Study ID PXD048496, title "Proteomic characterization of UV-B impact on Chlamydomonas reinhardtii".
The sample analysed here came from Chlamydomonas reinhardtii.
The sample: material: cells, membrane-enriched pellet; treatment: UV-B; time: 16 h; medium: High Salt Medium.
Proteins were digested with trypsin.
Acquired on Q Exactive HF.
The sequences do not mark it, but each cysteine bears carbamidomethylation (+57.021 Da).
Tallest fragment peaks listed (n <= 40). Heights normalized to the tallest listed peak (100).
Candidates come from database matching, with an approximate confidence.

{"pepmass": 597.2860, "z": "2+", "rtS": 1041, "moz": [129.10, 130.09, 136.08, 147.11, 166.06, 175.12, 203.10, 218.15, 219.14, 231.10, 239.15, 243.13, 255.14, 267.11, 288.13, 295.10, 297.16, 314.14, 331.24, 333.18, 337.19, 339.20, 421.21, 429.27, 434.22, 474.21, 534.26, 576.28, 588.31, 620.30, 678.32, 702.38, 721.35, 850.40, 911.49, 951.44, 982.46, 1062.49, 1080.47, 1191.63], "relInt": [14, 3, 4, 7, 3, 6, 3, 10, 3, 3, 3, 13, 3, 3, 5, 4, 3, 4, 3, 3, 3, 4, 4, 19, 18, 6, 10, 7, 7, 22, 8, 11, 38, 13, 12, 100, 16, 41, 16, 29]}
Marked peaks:
ion	m/z
y8+	951.44
y6+	721.35
y5+	620.30
y4+	434.22
y9+	1080.47
y1-H2O+	129.10
b2+	243.13
y2+	218.15
y1+	147.11
TW internal	288.13
y1-NH3+	130.09
y3+	333.18
ET-CO internal	203.10
ET internal	231.10
Candidate: LETETWTDAK [99%]
Precursor mass error: -3.1 ppm; Explained intensity: 53%; Taxon: Chlamydomonas reinhardtii; Precursor neutral mass: 1192.557 Da